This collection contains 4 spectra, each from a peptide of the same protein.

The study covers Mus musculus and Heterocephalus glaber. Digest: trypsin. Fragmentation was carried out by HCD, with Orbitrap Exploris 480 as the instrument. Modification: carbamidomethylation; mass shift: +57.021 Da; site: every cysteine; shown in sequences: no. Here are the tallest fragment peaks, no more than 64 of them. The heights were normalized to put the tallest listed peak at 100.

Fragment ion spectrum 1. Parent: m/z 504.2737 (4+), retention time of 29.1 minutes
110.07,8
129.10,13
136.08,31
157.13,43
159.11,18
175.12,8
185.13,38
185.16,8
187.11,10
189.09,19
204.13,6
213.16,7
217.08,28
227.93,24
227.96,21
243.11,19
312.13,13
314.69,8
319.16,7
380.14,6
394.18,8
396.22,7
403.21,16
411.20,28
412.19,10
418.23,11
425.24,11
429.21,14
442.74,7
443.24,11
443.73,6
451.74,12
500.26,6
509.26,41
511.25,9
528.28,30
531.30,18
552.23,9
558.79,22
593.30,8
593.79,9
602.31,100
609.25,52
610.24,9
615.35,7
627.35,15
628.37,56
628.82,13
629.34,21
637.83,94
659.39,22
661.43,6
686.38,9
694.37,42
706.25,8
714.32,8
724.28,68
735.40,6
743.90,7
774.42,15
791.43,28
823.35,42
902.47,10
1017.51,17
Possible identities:
1) NQSVVVLASVDQDKKNNR, 99%
Peak labels: 157.13 -> int LA-CO, 159.11 -> int SV-CO, 175.12 -> y1, 185.13 -> int LA, 185.16 -> int VL-CO, 187.11 -> int SV, 213.16 -> int VL, 243.11 -> b2, 312.13 -> b3-H2O, 403.21 -> y3, 411.20 -> b4-H2O, 429.21 -> b4, 442.74 -> y7-H2O++, 443.24 -> y7-NH3++, 451.74 -> y7++, 500.26 -> y8-H2O++, 509.26 -> y8++, 511.25 -> b5-NH3, 528.28 -> b5, 531.30 -> y4, 558.79 -> y9++, 593.30 -> y10-H2O++, 593.79 -> y10-NH3++, 602.31 -> y10++, 627.35 -> b6, 628.82 -> y11-H2O++, 637.83 -> y11++, 659.39 -> y5, 694.37 -> y12++, 735.40 -> y13-NH3++, 743.90 -> y13++, 774.42 -> y6, 902.47 -> y7, 1017.51 -> y8

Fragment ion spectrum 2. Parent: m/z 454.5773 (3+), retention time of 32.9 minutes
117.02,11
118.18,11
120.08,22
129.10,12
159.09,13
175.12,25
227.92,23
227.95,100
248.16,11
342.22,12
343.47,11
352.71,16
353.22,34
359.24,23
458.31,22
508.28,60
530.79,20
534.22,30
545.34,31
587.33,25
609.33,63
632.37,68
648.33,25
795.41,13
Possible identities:
1) VTM(ox)DAPVSSVALR, 99%
Peak labels: 175.12 -> y1, 342.22 -> y3-NH3, 359.24 -> y3, 458.31 -> y4, 534.22 -> b5, 545.34 -> y5, 632.37 -> y6

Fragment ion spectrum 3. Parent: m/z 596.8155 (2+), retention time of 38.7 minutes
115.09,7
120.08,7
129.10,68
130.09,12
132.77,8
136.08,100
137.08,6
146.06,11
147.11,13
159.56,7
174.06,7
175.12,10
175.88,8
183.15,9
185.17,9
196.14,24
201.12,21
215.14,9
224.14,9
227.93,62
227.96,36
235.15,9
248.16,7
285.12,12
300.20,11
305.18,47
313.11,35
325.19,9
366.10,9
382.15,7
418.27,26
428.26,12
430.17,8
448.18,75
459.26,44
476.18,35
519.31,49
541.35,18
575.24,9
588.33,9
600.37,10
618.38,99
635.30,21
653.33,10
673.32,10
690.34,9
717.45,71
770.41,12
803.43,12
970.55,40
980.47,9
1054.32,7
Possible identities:
1) (pyro)-QSGGYVVTIGTK, 99%
Peak labels: 129.10 -> y1-H2O, 130.09 -> y1-NH3, 136.08 -> imm Y, 137.08 -> imm Y M+1, 147.11 -> y1, 201.12 -> int VT, 215.14 -> int TI, 248.16 -> y2, 285.12 -> a4, 305.18 -> y3, 313.11 -> b4, 418.27 -> y4, 448.18 -> a5, 476.18 -> b5, 519.31 -> y5, 575.24 -> b6, 600.37 -> y6-H2O, 618.38 -> y6, 717.45 -> y7

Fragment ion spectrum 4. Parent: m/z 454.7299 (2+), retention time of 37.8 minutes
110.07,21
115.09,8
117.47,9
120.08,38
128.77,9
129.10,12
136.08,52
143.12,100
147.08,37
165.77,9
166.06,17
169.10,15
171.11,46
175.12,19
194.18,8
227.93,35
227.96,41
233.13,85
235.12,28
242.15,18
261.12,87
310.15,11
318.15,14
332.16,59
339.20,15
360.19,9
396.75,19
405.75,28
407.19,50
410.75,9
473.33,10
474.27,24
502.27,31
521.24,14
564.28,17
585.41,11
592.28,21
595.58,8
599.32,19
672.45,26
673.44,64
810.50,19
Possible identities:
1) GIAPYPYAG, 99%
Peak labels: 136.08 -> imm Y, 143.12 -> a2, 147.08 -> y2, 171.11 -> b2, 242.15 -> b3, 310.15 -> y3, 332.16 -> int APY, 339.20 -> b4, 407.19 -> y4, 474.27 -> a5, 502.27 -> b5, 521.24 -> int PYPY, 592.28 -> int PYPYA, 599.32 -> b6

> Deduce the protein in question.
Regucalcin (Rgn, A0AAX6QAM2, Heterocephalus glaber).

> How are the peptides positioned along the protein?
VTMDAPVSSVALR (54-66), QSGGYVVTIGTK (67-78), NQSVVVLASVDQDKKNNR (86-103), GIAPYPYAG (293-301).

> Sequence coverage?
Sequence coverage: 52/301 residues, 17%.